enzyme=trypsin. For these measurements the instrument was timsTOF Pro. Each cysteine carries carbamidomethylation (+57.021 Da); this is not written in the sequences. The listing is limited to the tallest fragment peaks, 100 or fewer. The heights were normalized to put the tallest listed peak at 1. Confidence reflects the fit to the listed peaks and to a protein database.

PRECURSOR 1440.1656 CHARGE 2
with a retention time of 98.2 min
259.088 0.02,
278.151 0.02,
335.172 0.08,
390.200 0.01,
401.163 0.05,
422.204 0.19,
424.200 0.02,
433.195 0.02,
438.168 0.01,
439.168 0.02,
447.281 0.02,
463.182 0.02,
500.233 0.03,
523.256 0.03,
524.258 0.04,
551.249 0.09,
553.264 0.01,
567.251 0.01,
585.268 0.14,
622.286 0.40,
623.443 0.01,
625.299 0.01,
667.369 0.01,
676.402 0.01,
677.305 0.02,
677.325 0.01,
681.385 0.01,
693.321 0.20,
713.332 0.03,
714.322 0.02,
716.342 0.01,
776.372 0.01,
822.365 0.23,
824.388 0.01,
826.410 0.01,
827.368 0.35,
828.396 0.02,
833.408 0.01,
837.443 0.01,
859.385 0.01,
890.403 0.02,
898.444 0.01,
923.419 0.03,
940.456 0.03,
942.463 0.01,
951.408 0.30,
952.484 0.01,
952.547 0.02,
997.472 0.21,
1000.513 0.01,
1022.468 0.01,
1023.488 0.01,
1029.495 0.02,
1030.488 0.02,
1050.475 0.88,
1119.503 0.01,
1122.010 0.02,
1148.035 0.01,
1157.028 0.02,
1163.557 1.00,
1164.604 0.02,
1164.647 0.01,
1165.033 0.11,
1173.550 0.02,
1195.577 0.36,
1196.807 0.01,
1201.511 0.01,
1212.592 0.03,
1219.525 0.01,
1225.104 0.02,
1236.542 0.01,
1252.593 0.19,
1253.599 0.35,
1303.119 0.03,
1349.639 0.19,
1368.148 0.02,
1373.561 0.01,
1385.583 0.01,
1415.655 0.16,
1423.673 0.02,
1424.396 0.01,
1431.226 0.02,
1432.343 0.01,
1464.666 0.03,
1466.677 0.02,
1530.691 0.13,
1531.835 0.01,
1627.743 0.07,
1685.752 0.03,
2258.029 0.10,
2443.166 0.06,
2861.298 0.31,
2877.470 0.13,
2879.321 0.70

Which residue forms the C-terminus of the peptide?
It is lysine (K).

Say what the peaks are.
278.151: y2 +MK, 335.172: y3 +G, 422.204: y4 +S, 585.268: y5 +Y, 713.332: y6 +Q, 827.368: y7 +N, 940.456: y8 +I, 997.472: y9 +G, 1195.577: y11 +PT, 1252.593: y12 +G, 1415.655: y13 +Y, 1530.691: y14 +D, 1029.495: y18(2+), 2258.029: y20 +AE, 1165.033: y21(2+) +A, 1303.119: y23(2+) +YI, 438.168: b3 +(pyro)-QYY, 551.249: b4 +I, 622.286: b5 +A, 693.321: b6 +A, 822.365: b7 +E, 951.408: b8 +E, 1050.475: b9 +V, 1163.557: b10 +I, 1349.639: b11 +W, 1464.666: b12 +D, 1627.743: b13 +Y, 567.251: y5-18, 923.419: y8-17, 1212.592: y22-18(2+), 523.256: a4, 2879.321: parent, 401.163: internal AAEE

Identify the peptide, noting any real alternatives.
(pyro)-QYYIAAEEVIWDYGPTGINQYSGMK (prob. 0.99)

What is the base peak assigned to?
The m/z 1163.557 peak is b10, meaning the first 10 residues (QYYIAAEEVI), charge 1+.

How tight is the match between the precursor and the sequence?
We calculate m/z 1440.1653, so the error is +0.2 ppm.

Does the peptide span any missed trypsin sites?
No missed sites.

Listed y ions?
y2, y3, y4, y5, y6, y7, y8, y9, y11, y12, y13, y14, y18, y20, y21 and y23.